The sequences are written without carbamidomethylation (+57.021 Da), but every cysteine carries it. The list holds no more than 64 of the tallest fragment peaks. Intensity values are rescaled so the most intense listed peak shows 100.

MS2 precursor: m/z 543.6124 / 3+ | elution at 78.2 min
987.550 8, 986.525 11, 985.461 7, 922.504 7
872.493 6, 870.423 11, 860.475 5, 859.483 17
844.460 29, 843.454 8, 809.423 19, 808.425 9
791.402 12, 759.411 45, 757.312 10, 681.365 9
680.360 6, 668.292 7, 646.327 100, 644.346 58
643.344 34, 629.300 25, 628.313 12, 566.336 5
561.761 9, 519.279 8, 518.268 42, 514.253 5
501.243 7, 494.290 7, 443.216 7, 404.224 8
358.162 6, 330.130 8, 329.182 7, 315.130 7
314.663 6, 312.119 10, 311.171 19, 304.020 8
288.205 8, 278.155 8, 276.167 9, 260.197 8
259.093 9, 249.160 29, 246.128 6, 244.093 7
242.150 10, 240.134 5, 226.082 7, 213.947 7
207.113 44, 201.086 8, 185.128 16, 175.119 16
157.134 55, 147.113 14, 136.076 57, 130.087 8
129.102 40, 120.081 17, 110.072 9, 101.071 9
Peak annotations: y1+ = 175.119; y2+ = 276.167; y3+ = 404.224; y4+ = 518.268; y5+ = 646.327; y6+ = 759.411; y7+ = 872.493; y8+ = 986.525; b2+ = 185.128; b4+ = 443.216; b5+ = 514.253; b8+ = 870.423; y4-NH3+ = 501.243; y5-H2O+ = 628.313; y5-NH3+ = 629.300; y5-H2O++ = 314.663; a2+ = 157.134; internal EEA-H2O = 312.119; internal AEN = 315.130; internal EEA = 330.130; imm(Q) = 101.071
Peptide call: AIEEAENLLQNQTR [very high]
Modified residues: none
Backbone bonds with an ion: 11 of 13
Organism: Helicobacter cinaedi
Observed mass: 1627.815 Da
Order taken from the database: A1-I2
Probable second peptide in the scan: GAISIPEEIR, 2+, precursor 542.80. Ions: b3+ = 242.150; y2+ = 288.205; b4+ = 329.182; y5+ = 643.344; y7+ = 843.454

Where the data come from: The sample analysed here came from Helicobacter cinaedi CCUG 18818 = ATCC BAA-847. Sample conditions: strain: ATCC BAA-847. Enzymatic digestion was performed using trypsin. Mass spectrometer: Q Exactive HF.